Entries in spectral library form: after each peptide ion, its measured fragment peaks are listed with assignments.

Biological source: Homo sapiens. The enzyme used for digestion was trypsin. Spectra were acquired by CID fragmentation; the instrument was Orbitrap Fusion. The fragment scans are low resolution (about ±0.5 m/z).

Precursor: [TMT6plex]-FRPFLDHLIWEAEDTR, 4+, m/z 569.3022
* 230.1,20
* 247.2,37
* 276.1,302 <y2>
* 277.1,17
* 300.1,17
* 316.1,42
* 376.2,22
* 391.2,35 <y3>
* 419.3,193 <b8(3+)>
* 429.2,19
* 436.2,17
* 445.1,58
* 447.6,219
* 453.7,185 <y7(2+)>
* 457.0,289 <b9(3+)>
* 458.0,17
* 470.3,20
* 476.7,18
* 503.4,93 <b6(2+)>
* 504.4,62
* 509.9,127
* 510.8,24
* 516.2,20
* 519.0,204 <b10(3+)>
* 520.1,87
* 521.1,18
* 522.9,26
* 524.0,17
* 533.0,20
* 551.3,111
* 552.7,78
* 556.2,28
* 558.2,27
* 560.5,45
* 562.0,453 <b11(3+)>
* 563.2,65
* 571.9,165 <b7(2+)>
* 579.8,19
* 585.8,246 <b12(3+)>
* 591.2,231 <y5>
* 592.2,36 <y5 isotope>
* 596.2,18
* 610.4,17
* 614.3,21
* 619.4,31
* 621.4,18
* 628.5,568 <b8(2+)>
* 629.3,34
* 631.2,32
* 661.0,53
* 667.2,1000 <b14(3+)>
* 670.9,22
* 676.3,20
* 685.0,726 <b9(2+)>
* 685.9,29
* 695.9,20
* 720.2,118 <y6>
* 721.3,44 <y6 isotope>
* 752.3,21
* 755.5,18
* 778.0,78 <b10(2+)>
* 842.7,48
* 906.3,310 <y7>
* 907.3,73 <y7 isotope>
Probability: 99%